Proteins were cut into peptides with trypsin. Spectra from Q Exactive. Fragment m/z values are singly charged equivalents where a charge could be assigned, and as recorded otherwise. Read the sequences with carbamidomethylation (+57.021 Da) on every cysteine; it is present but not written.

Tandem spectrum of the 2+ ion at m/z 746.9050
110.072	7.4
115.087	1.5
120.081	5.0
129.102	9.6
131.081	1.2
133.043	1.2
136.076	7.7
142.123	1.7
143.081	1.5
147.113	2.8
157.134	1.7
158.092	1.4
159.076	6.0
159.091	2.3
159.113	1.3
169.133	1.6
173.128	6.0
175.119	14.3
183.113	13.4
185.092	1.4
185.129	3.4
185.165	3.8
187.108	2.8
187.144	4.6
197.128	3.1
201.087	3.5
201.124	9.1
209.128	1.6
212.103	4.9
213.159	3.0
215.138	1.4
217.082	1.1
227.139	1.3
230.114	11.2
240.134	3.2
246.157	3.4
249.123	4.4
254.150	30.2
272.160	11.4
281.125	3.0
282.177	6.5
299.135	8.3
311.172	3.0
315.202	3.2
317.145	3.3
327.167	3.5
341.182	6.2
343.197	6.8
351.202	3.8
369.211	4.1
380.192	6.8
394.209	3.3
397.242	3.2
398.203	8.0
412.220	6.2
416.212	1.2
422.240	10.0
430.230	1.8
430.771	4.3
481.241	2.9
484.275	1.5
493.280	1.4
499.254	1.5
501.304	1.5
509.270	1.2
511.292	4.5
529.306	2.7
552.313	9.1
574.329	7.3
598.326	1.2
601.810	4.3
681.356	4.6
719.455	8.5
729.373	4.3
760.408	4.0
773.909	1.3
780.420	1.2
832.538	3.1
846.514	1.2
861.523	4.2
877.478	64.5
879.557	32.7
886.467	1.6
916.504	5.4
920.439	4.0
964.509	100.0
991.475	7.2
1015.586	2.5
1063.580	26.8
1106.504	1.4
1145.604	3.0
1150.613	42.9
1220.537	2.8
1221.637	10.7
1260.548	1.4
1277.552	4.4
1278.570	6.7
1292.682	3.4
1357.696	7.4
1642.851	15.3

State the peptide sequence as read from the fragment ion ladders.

Precursor (2+) at m/z 746.9050: neutral mass 1491.795 Da.

Stepping through the y ions from the C-terminus, beginning from water plus a proton (19.018):
y1 175.119: +156.101 = R
y? 552.313: +377.194 = unidentified residues
y? 681.356: +129.043 = E
y? 780.420: +99.064 = V
y? 877.478: +97.058 = P
y? 964.509: +87.031 = S
y? 1063.580: +99.071 = V
y? 1150.613: +87.033 = S
y? 1221.637: +71.024 = A
y? 1292.682: +71.045 = A
From the last y ion to the intact peptide (MH+): 200.12 = a gap, perhaps L/I + S, or T + V

From a start of one proton (1.007), the b ions read from the N-terminal end:
b2 201.124: +200.117 = a gap, perhaps L/I + S, or T + V
b3 272.160: +71.036 = A
b4 343.197: +71.037 = A
b5 430.230: +87.033 = S

Partial sequence: [200.117]AASVSPVE[377.194]R.

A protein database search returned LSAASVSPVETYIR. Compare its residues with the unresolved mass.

Gap 200.117 -> LS (200.116)
Gap 377.194 -> TYI (377.195)
Calculated mass 1491.793 Da; observed 1491.795 Da.

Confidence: high
Assigned peaks: 175.119 y1+; 552.313 y4+; 681.356 y5+; 780.420 y6+; 877.478 y7+; 964.509 y8+; 1063.580 y9+; 1150.613 y10+; 1221.637 y11+; 1292.682 y12+; 201.124 b2+; 272.160 b3+; 343.197 b4+; 430.230 b5+; 158.092 y1-NH3+; 183.113 b2-H2O+; 254.150 b3-H2O+; 412.220 b5-H2O+; 511.292 b6-H2O+; 598.326 b7-H2O+; 173.128 a2+; 315.202 a4+; 115.087 AA-CO internal; 131.081 SA-CO internal; 143.081 AA internal; 159.076 SA internal; 159.113 SV-CO internal; 169.133 PV-CO internal; 185.092 SP internal; 187.108 SV internal; 197.128 PV internal; 212.103 SAA-H2O internal; 230.114 SAA internal; 317.145 SAAS internal; 136.076 immonium Y